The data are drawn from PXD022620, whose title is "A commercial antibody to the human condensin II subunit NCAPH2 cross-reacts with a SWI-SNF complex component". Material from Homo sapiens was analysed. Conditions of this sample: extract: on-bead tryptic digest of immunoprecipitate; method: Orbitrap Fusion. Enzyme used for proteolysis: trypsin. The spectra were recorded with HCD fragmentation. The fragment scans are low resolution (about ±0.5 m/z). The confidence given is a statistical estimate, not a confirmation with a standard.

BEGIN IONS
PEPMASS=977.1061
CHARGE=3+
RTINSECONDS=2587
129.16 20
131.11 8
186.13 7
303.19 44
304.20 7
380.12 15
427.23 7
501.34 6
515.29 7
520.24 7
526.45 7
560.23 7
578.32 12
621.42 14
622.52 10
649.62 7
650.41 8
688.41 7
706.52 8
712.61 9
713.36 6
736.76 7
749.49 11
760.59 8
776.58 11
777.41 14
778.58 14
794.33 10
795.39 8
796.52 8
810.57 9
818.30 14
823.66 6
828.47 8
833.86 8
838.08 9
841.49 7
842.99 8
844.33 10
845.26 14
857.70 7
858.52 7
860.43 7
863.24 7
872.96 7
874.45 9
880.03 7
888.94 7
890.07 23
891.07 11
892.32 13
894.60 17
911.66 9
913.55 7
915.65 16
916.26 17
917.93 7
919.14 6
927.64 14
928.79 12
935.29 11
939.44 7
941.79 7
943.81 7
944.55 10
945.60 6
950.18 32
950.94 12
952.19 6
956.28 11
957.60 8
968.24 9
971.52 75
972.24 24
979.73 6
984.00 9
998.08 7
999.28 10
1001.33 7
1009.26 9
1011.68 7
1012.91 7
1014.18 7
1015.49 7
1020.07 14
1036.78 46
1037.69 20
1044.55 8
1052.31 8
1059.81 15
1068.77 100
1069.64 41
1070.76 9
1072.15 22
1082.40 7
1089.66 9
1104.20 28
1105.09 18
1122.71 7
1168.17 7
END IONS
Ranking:
1. QGPGGPTQAPPYPGMNRTDDMM[+15.9949]VPDQR 55%
2. QGPGGPTQAPPYPGMNRTDDM[+15.9949]MVPDQR 35%
Positional isomers that this scan does not fully resolve.
Species: Homo sapiens
Labelled peaks, taking the likeliest candidate:
186.13 b2
303.19 y2
380.12 b5-NH3
515.29 y4
578.32 b7-NH3
777.41 b9-NH3
794.33 b9
841.49 y14++
874.45 b10-NH3 or y7-H2O
890.07 y15++
892.32 y7
915.65 y25+++
1068.77 y18++
1104.20 y19++
1168.17 y20++